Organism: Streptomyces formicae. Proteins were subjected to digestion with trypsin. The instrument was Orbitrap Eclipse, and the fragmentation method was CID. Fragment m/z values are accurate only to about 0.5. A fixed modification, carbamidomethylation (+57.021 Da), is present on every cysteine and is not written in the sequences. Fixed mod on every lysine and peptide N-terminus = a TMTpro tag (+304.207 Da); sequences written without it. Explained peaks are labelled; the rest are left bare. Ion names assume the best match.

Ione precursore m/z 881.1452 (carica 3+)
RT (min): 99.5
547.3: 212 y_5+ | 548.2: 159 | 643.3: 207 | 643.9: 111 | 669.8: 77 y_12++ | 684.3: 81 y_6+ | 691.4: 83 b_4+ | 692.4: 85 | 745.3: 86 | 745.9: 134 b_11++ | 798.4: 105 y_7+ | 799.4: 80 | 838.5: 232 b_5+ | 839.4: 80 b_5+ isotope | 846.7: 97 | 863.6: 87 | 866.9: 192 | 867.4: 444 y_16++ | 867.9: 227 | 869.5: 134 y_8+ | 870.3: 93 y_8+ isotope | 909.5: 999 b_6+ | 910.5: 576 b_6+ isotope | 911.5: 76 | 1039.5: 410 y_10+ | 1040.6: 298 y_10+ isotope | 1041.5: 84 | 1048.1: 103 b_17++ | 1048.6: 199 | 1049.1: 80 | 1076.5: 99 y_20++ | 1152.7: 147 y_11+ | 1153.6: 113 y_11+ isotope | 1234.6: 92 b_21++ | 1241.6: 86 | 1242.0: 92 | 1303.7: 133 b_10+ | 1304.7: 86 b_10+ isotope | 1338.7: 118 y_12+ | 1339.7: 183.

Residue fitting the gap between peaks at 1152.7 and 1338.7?
gap=186.0; residue=tryptophan (W); residue mass=186.1

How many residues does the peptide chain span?
22 residues.

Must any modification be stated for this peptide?
No, nothing to report.

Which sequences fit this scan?
ADSLFAPPTVWIGLANHPGFAR (secure, 99%)

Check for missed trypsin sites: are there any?
No missed sites.

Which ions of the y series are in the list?
y5, y6, y7, y8, y10, y11, y12, y16 and y20.

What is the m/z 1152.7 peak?
Identity of m/z 1152.7: y_11+ - the last 11 residues (IGLANHPGFAR), charge 1+.

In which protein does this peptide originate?
Acetoacetyl-CoA synthetase / Long-chain-fatty-acid--CoA ligase (KY5_7671, A0A291QLW5), residues 246 to 267.